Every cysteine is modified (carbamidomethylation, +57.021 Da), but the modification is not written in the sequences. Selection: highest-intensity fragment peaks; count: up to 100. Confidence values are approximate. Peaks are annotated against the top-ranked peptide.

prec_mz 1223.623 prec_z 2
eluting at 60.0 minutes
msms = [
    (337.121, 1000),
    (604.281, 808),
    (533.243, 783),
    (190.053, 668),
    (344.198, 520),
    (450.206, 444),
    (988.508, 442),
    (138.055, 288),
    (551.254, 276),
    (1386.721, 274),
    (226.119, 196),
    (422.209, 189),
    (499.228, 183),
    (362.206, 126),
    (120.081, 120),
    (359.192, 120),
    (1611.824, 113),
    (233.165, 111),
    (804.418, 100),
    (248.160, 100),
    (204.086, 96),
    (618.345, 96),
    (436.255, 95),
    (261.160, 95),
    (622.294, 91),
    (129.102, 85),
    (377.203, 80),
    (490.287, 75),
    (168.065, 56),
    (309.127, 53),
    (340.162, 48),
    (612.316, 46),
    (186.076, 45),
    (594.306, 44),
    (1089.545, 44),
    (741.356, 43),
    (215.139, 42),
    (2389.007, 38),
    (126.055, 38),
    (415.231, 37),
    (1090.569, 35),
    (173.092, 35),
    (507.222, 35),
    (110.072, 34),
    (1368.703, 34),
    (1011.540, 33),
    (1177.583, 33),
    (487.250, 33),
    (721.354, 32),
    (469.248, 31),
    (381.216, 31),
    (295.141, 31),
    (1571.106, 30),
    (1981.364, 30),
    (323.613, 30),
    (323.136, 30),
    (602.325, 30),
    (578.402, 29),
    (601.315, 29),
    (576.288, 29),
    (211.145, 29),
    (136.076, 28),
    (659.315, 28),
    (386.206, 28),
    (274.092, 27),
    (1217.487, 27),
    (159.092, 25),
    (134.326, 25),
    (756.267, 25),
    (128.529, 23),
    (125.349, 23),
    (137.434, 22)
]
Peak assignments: 120.081 = F immonium, 129.102 = y1-H2O, 159.092 = W immonium, 173.092 = internal TA, 190.053 = b1, 211.145 = internal PL, 215.139 = internal LT, 226.119 = internal PQ, 233.165 = internal FL-CO, 248.160 = y2, 261.160 = internal FL, 309.127 = a2, 337.121 = b2, 340.162 = internal NPQ, 344.198 = internal FLT-H2O, 359.192 = y3-H2O, 362.206 = internal FLT, 377.203 = y3, 386.206 = b3-CH4SO, 422.209 = a3, 436.255 = internal PQPL, 450.206 = b3, 490.287 = y4, 499.228 = internal PSWQ, 533.243 = b4-H2O, 551.254 = b4, 601.315 = y5-NH3, 604.281 = b5-H2O, 612.316 = internal PSWQI, 618.345 = y5, 622.294 = b5, 721.354 = b6, 741.356 = internal PSWQIE, 804.418 = y6, 988.508 = y8, 1089.545 = y9, 1368.703 = y12-H2O, 1386.721 = y12, 1611.824 = y14
Best hit: [Acetyl]-M[Oxidation]FLTAVNPQPLSTPSWQIETK (prob. 0.99)
PTMs: acetylation on the N-terminus and oxidation on M1
Elemental formula: C111H172N26O34S
Calculated mass: 2445.2250 Da
From protein: Cilia- and flagella-associated protein 107 (CFAP107, Q8N1D5)
Position in protein: 1-21
Observed mass: 2445.231 Da
Order taken from the database: P8-Q9, P10-S12, P14-S15, T20-K21

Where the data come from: The sample was prepared from Homo sapiens. Proteolysis was carried out with trypsin. These are HCD spectra.